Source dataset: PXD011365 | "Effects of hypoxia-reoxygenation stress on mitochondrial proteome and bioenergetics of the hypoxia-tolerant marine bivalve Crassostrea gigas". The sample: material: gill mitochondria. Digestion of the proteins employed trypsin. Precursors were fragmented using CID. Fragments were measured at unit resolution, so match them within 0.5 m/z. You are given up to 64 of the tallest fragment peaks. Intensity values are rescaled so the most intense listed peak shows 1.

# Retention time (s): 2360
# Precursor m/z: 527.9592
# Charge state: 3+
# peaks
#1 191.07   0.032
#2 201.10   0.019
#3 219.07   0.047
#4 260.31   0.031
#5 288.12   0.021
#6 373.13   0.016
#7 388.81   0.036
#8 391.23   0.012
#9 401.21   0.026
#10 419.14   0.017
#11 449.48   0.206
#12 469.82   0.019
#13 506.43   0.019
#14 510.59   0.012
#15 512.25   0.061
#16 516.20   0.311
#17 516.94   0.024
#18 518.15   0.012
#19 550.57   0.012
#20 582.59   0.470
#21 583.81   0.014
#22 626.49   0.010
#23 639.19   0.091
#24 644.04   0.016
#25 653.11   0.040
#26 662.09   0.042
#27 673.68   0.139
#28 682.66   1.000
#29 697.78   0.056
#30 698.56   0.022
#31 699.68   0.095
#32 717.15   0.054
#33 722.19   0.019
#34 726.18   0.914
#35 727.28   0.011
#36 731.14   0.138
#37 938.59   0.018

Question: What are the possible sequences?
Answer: MSSLPQPIKNPEIK
Chance of being right: 99%

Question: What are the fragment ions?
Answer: y12++ (682.66); y13++ (726.18); y10++ (582.59); b5 (516.20); y12-H2O+++ (449.48); y12-H2O++ or y12-NH3++ (673.68); y11++ (639.19); b2 (219.07); b12++ (662.09); y10+++ (388.81); a2 (191.07); y2 (260.31); b4-H2O (401.21); b3-H2O (288.12); y8 (938.59)